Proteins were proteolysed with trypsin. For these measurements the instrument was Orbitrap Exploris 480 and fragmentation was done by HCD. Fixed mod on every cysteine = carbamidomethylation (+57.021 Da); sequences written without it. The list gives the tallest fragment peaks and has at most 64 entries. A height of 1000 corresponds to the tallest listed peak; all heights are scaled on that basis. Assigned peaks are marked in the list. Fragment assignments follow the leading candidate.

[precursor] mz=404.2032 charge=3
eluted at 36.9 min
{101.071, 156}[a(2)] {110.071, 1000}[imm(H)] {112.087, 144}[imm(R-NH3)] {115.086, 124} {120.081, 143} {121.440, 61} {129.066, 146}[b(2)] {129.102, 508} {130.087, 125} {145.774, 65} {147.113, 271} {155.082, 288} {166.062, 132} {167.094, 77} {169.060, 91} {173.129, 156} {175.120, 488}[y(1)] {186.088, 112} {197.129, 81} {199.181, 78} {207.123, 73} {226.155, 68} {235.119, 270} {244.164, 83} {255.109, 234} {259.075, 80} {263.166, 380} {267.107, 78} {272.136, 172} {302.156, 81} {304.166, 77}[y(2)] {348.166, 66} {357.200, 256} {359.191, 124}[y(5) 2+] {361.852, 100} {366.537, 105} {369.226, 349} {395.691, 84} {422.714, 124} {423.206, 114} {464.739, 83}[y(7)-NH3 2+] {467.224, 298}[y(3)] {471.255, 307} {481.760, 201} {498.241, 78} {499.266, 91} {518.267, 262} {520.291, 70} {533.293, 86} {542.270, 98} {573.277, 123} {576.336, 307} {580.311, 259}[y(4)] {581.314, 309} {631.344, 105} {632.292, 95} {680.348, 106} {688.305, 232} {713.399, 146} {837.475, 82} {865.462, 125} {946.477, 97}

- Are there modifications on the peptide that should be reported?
  Modifications to report: none.

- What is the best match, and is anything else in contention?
    AGHEVHLYER (prob. 99%)

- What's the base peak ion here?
  The m/z 110.071 peak is imm(H), meaning the immonium ion of histidine.

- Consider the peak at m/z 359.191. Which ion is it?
  The peak at m/z 359.191 is assigned to y(5) 2+, which represents the last 5 residues (HLYER), charge 2+.